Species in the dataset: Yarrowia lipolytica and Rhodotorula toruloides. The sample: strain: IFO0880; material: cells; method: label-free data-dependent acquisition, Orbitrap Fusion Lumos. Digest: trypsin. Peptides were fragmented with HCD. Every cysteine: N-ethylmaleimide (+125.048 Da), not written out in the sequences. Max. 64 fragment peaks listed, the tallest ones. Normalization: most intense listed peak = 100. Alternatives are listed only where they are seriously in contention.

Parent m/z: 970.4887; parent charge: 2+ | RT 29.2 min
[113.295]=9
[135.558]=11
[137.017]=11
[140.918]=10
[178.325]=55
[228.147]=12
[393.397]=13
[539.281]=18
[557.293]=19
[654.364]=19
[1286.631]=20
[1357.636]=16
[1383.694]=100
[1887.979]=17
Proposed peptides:
1. PISSATPAASGSTSAPNAPQK [60%]
2. anything else [40%]
Marked peaks:
y6	654.364
b6	557.293
b15	1286.631
b16	1383.694
b6-H2O	539.281